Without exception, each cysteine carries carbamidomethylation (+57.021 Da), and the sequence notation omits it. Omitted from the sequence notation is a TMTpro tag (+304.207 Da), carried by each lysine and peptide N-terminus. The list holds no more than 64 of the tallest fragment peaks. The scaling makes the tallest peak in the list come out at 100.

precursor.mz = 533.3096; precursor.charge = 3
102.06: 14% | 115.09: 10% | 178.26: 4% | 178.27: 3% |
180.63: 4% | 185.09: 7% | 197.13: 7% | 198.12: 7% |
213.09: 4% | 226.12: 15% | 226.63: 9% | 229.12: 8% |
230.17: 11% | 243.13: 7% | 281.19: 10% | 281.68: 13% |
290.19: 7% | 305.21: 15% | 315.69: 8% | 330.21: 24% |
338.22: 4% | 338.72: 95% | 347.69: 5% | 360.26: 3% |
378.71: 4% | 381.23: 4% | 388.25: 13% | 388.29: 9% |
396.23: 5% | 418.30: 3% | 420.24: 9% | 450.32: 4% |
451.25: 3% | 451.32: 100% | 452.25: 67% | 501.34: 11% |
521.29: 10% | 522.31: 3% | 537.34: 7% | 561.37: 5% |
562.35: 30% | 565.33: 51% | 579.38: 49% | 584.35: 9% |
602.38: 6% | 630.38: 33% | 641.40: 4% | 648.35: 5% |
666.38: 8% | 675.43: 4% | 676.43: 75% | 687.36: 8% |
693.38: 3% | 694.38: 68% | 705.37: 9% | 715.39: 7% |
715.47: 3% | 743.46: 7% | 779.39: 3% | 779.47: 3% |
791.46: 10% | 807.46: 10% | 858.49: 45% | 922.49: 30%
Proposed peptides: {"M[+15.9949]LEIDPQK": "confident"}
Modifications: oxidation on M1; Formula: C58[13C]14H122N12[15N]4O21S; Monoisotopic mass: 1596.9042 Da; Mass error: +1.7 ppm; Explained intensity: 80%; Organism: Mus musculus
Peaks accounted for: imm. E (102.06), int. DP-CO (185.09), int. PQ-CO (198.12), int. DP (213.09), int. PQ (226.12), int. ID (229.12), int. LE (243.13), y2-NH3++ (281.68), y2++ (290.19), whole tag (305.21), y3-NH3++ (330.21), y3++ (338.72), y4++ (396.23), y1 (451.32), b1 (452.25), b2-CH4SO (501.34), a2 (537.34), y2-H2O (561.37), y2-NH3 (562.35), b2 (565.33), y2 (579.38), b3-CH4SO (630.38), a3 (666.38), y3 (676.43), b3 (694.38), b4-CH4SO (743.46), a4 (779.47), y4 (791.46), b4 (807.46), b5-CH4SO (858.49), b5 (922.49)

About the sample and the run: The sample derives from Mus musculus. Experimental condition: material: heart. The protease here was trypsin. Instrument: Orbitrap Fusion Lumos; fragmentation: HCD.